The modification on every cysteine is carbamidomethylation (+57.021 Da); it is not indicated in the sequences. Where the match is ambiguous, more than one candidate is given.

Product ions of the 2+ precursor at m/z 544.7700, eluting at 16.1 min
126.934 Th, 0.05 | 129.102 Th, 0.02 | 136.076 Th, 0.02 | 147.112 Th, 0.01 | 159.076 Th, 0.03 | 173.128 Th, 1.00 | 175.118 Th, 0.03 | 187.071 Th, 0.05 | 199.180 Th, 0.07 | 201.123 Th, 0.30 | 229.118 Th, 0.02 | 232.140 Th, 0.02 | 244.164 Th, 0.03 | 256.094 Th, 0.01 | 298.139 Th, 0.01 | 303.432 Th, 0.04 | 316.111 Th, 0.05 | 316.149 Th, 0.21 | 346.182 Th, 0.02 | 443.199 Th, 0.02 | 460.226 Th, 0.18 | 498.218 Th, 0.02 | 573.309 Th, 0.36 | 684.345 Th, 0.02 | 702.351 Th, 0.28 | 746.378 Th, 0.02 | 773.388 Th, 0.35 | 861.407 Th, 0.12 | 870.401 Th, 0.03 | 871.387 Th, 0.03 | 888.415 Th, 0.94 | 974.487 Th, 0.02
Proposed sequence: SLDAEINNGR 0.99
Chemical formula: C43H73N15O18
Calculated mass: 1087.5258 Da
Matched intensity: 90%
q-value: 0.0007
Neutral mass: 1087.525 Da
Order not shown by the fragments: S1-L2
Labelled peaks: 159.076 = internal DA-CO | 173.128 = a2 | 175.118 = y1 | 187.071 = internal DA | 201.123 = b2 | 229.118 = internal LD | 232.140 = y2 | 298.139 = b3-H2O | 316.111 = internal DAE | 316.149 = b3 | 346.182 = y3 | 443.199 = y4-NH3 | 460.226 = y4 | 498.218 = b5-H2O | 573.309 = y5 | 684.345 = y6-H2O | 702.351 = y6 | 773.388 = y7 | 870.401 = y8-H2O | 871.387 = y8-NH3 | 888.415 = y8

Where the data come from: Proteolytic enzyme: trypsin. Ion dissociation was performed by HCD.